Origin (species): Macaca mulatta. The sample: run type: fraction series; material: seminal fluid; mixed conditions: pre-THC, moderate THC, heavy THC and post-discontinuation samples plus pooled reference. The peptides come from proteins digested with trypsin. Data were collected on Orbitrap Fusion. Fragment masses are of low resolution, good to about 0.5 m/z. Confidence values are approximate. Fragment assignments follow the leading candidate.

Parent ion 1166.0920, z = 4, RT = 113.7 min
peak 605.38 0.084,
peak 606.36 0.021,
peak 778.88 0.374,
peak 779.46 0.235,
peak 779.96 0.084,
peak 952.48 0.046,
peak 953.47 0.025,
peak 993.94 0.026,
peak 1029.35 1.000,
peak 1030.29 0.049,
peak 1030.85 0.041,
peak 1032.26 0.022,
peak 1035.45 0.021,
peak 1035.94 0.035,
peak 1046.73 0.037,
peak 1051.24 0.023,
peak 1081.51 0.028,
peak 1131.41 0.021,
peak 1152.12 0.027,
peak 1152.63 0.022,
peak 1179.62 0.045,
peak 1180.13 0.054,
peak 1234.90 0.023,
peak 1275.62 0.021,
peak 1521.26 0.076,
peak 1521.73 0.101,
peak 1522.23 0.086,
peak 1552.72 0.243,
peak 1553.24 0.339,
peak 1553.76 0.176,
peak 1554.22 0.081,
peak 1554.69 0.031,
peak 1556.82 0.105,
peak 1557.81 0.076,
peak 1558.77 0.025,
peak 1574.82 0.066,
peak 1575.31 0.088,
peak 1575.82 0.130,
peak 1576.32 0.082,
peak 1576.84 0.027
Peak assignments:
| m/z | ion |
|---|---|
| 605.38 | y3 |
| 1275.62 | y9 |
| 1556.82 | y12 |
| 778.88 | y12(2+) |
| 1553.24 | b26(2+) |
| 606.36 | y3 iso1 |
| 1557.81 | y12 iso1 |
Candidates, best first:
#1 [+304.2071]-SPVSGILFNDEM[+15.9949]DDFSSPSITNQFGVPPSPANFIQPGK[+304.2071]: toss-up, 60%
#2 another sequence or form: toss-up, 40%
Observed mass: 4660.339 Da